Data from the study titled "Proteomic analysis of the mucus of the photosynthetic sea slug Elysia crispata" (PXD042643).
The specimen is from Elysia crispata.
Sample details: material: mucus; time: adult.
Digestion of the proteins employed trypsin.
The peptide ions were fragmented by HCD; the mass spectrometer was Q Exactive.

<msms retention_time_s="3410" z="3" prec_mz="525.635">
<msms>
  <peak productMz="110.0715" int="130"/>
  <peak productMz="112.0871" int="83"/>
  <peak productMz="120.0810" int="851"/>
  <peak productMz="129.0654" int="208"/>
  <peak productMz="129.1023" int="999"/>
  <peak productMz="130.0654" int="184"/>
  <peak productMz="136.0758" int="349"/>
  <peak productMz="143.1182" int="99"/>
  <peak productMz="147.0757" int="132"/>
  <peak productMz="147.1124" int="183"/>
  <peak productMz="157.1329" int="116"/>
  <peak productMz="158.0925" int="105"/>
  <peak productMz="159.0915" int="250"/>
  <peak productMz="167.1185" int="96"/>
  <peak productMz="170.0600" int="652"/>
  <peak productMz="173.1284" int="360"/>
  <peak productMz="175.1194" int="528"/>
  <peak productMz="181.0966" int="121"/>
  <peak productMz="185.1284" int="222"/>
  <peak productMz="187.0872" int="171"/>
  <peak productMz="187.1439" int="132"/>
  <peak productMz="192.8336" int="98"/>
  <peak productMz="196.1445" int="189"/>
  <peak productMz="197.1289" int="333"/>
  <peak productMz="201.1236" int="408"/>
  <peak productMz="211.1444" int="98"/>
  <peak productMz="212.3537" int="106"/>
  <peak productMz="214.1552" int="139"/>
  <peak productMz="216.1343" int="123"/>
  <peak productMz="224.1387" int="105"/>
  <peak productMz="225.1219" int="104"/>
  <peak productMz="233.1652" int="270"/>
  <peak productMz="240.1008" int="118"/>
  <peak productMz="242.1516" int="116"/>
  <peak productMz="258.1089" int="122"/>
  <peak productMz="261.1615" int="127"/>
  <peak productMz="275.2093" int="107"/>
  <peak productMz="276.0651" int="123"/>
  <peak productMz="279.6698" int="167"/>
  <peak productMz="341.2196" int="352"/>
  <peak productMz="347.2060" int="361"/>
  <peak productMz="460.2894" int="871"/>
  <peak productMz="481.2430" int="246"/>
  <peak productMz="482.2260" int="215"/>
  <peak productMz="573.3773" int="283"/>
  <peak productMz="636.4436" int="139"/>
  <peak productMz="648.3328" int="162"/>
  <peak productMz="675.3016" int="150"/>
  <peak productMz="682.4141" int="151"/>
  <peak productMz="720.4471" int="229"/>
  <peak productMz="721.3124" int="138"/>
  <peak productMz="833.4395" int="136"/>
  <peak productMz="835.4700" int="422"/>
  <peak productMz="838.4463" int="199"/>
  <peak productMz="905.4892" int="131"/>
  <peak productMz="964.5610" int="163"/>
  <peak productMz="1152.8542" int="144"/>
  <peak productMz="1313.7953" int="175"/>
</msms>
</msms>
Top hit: QIQEIKDFLLTAR [99%]
Mods: none
Elemental formula: C71H119N19O21
Monoisotopic mass: 1573.8828 Da
Matched intensity: 36%
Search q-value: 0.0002
Species: Elysia crispata
Observed mass: 1573.883 Da
Residues whose order the peaks leave open: Q1-I2, Q3-K6, T11-A12
Peak labels: {"immonium R-NH3": 112.09, "immonium F": 120.08, "y1-NH3": 158.09, "y1": 175.12, "a2": 214.16, "b2-H2O": 224.14, "b2-NH3": 225.12, "b2": 242.15, "y3": 347.21, "y4": 460.29, "b4-H2O": 481.24, "b4-NH3": 482.23, "y5": 573.38, "y6": 720.45, "y7": 835.47, "b7-NH3": 838.45}